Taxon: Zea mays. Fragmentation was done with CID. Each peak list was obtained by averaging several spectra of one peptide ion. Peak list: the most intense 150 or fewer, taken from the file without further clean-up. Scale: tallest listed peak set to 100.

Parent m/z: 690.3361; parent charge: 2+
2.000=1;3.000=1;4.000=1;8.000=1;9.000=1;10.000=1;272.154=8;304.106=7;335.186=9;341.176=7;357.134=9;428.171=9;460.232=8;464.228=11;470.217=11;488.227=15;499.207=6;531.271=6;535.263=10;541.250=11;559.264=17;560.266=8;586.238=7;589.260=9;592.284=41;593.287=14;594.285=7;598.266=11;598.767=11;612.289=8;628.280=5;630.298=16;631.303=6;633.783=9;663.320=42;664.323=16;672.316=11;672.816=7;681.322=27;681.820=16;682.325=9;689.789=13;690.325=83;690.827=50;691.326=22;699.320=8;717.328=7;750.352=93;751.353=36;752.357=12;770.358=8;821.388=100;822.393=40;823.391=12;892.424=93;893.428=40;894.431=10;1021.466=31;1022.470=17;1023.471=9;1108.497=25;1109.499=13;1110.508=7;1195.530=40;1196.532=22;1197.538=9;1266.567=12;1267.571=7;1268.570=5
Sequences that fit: {"IASSEAASAGAESTK": "99%"}
Matched intensity: 94%
Cleavages seen: 12 of 14
Order not shown by the fragments: S13-K15
Fragment ions:
- 335.186: y3
- 464.228: y4
- 535.263: y5
- 592.284: y6
- 663.320: y7
- 750.352: y8
- 821.388: y9
- 892.424: y10
- 1021.466: y11
- 1108.497: y12
- 1195.530: y13
- 598.266: y13 2+
- 1266.567: y14
- 633.783: y14 2+
- 272.154: b3
- 488.227: b5
- 559.264: b6
- 630.298: b7
- 717.328: b8
- 589.260: y13-H2O 2+
- 341.176: b4-H2O
- 470.217: b5-H2O
- 541.250: b6-H2O
- 612.289: b7-H2O
- 699.320: b8-H2O
- 770.358: b9-H2O
- 460.232: a5
- 531.271: a6
- 681.322: p-H2O 2+
- 690.325: p 2+
- 304.106: internal SSE
- 560.266: b6 13C
- 593.287: y6 13C
- 594.285: y6 13C2
- 598.767: y13 2+ 13C
- 631.303: b7 13C
- 664.323: y7 13C
- 681.820: p-H2O 2+ 13C
- 682.325: p-H2O 2+ 13C2
- 690.827: p 2+ 13C
- 691.326: p 2+ 13C2
- 751.353: y8 13C
- 752.357: y8 13C2
- 822.393: y9 13C
- 823.391: y9 13C2
- 893.428: y10 13C
- 894.431: y10 13C2
- 1022.470: y11 13C
- 1023.471: y11 13C2
- 1109.499: y12 13C
- 1110.508: y12 13C2
- 1196.532: y13 13C
- 1197.538: y13 13C2
- 1267.571: y14 13C
- 1268.570: y14 13C2